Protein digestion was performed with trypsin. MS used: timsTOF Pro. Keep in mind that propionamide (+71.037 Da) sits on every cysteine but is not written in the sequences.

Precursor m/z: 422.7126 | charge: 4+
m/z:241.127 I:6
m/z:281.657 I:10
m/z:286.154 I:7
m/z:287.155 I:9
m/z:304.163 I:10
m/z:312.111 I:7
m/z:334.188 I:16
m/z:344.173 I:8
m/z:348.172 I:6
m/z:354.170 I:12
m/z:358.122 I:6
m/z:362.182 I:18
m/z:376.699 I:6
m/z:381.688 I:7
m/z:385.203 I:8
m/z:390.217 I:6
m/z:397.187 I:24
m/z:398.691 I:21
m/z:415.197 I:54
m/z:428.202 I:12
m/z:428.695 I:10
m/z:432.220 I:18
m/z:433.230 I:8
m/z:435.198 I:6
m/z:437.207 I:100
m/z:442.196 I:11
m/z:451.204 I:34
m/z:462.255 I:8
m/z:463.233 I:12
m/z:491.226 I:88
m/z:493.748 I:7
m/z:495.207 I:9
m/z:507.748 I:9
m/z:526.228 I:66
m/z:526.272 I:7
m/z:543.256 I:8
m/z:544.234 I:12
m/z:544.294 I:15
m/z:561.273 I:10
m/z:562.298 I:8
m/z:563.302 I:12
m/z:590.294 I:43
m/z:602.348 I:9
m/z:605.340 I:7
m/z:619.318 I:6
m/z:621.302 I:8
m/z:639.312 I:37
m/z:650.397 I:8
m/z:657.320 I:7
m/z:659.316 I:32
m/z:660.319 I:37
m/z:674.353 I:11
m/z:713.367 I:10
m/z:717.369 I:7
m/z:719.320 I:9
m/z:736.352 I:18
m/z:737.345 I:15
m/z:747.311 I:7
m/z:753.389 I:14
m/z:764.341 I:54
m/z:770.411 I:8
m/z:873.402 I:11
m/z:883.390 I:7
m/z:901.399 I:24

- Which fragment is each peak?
  304.163 = y2, 432.220 = y3, 674.353 = y5, 526.272 = y12^3, 362.182 = b3, 491.226 = b4, 590.294 = b5, 764.341 = b6, 901.399 = b7, 451.204 = b7^2, 507.748 = b8^2, 286.154 = y2-18, 415.197 = y3-17, 543.256 = y4-18, 544.234 = y4-17, 657.320 = y5-17, 770.411 = y6-17, 344.173 = b3-18, 883.390 = b7-18, 442.196 = b7-18^2, 334.188 = a3, 463.233 = a4, 562.298 = a5, 873.402 = a7, 312.111 = int CH

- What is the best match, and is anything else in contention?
  [Glu->pyro-Glu]-ELHEVCHLLEQER
Reliability: fairly confident, 90%

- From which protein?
  Rab GTPase-binding effector protein 1 (RABEP1, Q15276), residues 258 to 270.